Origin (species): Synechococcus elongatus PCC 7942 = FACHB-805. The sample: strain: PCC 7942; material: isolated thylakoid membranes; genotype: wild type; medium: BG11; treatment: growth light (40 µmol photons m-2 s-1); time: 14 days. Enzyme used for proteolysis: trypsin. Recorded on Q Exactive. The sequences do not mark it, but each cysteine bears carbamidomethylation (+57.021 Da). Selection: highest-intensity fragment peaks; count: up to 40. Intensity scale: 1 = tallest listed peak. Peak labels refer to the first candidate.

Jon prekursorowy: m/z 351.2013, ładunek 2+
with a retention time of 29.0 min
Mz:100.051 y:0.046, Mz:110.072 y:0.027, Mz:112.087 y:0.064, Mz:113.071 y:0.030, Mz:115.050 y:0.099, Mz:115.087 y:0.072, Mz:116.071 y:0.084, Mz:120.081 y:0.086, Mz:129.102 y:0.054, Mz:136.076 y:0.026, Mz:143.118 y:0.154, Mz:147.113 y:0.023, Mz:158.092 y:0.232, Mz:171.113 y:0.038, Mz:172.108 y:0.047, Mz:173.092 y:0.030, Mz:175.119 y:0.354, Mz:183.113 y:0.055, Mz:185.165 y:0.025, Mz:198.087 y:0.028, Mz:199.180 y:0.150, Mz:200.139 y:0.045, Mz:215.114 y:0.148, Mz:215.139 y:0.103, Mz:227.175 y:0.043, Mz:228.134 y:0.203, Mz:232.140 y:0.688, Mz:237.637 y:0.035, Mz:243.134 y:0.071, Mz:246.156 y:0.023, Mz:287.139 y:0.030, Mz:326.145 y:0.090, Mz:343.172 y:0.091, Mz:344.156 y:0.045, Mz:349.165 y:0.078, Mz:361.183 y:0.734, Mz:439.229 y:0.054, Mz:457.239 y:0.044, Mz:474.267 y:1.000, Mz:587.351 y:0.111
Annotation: 175.119: y1; 232.140: y2; 361.183: y3; 474.267: y4; 237.637: y4^2; 587.351: y5; 115.050: b2; 228.134: b3; 158.092: y1-17; 215.114: y2-17; 343.172: y3-18; 344.156: y3-17; 457.239: y4-17; 200.139: a3; 143.118: internal GL-28; 171.113: internal GL; 199.180: internal LL-28; 215.139: internal LE-28; 227.175: internal LL; 243.134: internal LE; 112.087: imm R-17
Putative peptide: GGLLEGR, 99%
Elemental formula: C29H52N10O10
Monoisotopic mass: 700.3868 Da
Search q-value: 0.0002
Protein's organism: Synechococcus elongatus
Precursor neutral mass: 700.388 Da
Order not shown by the fragments: none